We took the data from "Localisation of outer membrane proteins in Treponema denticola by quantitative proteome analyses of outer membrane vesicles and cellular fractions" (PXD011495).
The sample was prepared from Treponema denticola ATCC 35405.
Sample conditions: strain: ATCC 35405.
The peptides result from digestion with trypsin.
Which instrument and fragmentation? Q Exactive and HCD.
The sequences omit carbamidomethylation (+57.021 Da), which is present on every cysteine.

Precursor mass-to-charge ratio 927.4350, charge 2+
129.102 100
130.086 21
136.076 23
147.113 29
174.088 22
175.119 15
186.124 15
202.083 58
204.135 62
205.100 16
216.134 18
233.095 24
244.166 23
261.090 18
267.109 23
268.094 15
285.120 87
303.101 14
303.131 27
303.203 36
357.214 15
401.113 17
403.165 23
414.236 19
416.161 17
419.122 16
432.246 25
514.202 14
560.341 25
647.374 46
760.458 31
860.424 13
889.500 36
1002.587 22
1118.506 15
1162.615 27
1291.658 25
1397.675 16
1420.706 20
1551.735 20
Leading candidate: NSTMEECIELSKEVGK (confidence 99%)
Precursor error: +0.4 ppm; Intensity explained: 84%; Cleavages seen: 14 of 15; Precursor neutral mass: 1852.855 Da
Fragment matches: 129.102 y1-H2O; 130.086 y1-NH3; 147.113 y1; 174.088 a2; 186.124 y2-H2O; 202.083 b2; 204.135 y2; 205.100 internal-TM-CO; 216.134 internal-SK; 233.095 internal-TM; 261.090 internal-ME; 285.120 b3-H2O; 303.131 b3; 303.203 y3; 357.214 internal-KEV; 401.113 internal-EEC-H2O; 403.165 internal-ECI; 414.236 y4-H2O; 416.161 b4-H2O; 419.122 internal-EEC; 432.246 y4; 560.341 y5; 647.374 y6; 760.458 y7; 889.500 y8; 1002.587 y9; 1162.615 y10; 1291.658 y11; 1420.706 y12; 1551.735 y13